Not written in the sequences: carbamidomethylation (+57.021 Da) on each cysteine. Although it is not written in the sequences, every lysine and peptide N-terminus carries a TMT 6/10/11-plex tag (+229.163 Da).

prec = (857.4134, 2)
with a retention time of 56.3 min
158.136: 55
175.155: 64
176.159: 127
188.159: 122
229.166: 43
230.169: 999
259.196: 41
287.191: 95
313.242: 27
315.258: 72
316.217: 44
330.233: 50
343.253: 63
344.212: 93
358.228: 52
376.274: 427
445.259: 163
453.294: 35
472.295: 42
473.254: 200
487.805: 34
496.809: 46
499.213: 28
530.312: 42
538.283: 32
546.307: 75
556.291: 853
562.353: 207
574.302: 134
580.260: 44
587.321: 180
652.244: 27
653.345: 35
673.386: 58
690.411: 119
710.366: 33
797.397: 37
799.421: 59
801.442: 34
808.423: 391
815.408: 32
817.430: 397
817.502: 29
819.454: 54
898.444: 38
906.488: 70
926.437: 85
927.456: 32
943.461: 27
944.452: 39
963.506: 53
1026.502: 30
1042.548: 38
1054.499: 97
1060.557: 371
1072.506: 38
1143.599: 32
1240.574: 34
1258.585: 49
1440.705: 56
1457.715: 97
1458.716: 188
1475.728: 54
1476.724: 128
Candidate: GGET(+79.97)PGSEQWK (prob. 99%)
Modified residues: phosphorylation on T4; Theoretical neutral mass: 1712.8177 Da; Mass error: -3.2 ppm; Bond coverage: 10 of 10; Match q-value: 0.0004; Species: Homo sapiens
Ion assignments: 376.274 is y1 +K; 562.353 is y2 +W; 690.411 is y3 +Q; 819.454 is y4 +E; 906.488 is y5 +S; 963.506 is y6 +G; 1060.557 is y7 +P; 287.191 is b1 +G; 344.212 is b2 +G; 473.254 is b3 +E; 673.386 is y3-17; 801.442 is y4-18; 1042.548 is y7-18; 1143.599 is y8-98; 556.291 is b4-98; 653.345 is b5-98; 710.366 is b6-98; 797.397 is b7-98; 926.437 is b8-98; 1054.499 is b9-98; 1240.574 is b10-98; 259.196 is a1; 316.217 is a2; 445.259 is a3; 808.423 is precursor-98^2; 499.213 is int. PGSEQ; 230.169 is cleaved tag

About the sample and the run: Species sampled: Homo sapiens. Protein digestion was performed with trypsin. These spectra were measured on Q Exactive.